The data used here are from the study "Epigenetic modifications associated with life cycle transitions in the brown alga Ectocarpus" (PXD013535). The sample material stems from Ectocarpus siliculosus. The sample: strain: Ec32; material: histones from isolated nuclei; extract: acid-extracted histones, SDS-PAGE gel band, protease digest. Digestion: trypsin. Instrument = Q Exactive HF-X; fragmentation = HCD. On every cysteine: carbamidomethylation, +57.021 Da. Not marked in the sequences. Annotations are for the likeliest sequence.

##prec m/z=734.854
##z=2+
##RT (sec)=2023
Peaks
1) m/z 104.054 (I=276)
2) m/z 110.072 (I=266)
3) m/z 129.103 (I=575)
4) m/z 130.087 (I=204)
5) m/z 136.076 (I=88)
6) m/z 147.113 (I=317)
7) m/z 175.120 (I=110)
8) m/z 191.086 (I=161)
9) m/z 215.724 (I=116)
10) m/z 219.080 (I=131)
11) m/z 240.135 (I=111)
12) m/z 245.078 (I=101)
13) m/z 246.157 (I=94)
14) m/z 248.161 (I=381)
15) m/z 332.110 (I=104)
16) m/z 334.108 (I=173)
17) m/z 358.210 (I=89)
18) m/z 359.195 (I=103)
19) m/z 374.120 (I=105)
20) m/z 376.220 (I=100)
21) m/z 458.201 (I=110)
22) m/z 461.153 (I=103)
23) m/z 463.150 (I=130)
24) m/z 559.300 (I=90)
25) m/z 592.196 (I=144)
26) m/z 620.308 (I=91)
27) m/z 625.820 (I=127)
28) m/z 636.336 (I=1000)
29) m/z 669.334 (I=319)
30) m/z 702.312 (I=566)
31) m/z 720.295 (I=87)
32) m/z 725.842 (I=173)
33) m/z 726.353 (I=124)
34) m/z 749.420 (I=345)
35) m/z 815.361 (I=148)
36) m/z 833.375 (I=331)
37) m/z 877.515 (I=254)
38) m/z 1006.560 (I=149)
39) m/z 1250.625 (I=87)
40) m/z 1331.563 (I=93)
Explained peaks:
147.113: y1 +K
248.161: y2 +T
376.220: y3 +Q
636.336: y5 +PY
749.420: y6 +L
877.515: y7 +K
1006.560: y8 +E
1250.625: y10 +DE
625.820: y10^2
669.334: y11^2 +S
219.080: b2 +MS
334.108: b3 +D
463.150: b4 +E
592.196: b5 +E
720.295: b6 +K
833.375: b7 +L
129.103: y1-H2O
130.087: y1-NH3
358.210: y3-H2O
359.195: y3-NH3
559.300: y9-H2O^2
815.361: b7-H2O
191.086: a2
725.842: p-H2O^2
245.078: internal-DE
332.110: internal-SDE
374.120: internal-DEE
461.153: internal-SDEE
104.054: imm. M
136.076: imm. Y
Candidate sequences:
  MSDEEKLPYQTK, probability 99%
Modifications: none
Formula: C63H101N15O23S
Cleavages seen: 10 of 11
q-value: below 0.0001
Organism: Ectocarpus siliculosus
Precursor neutral mass: 1467.693 Da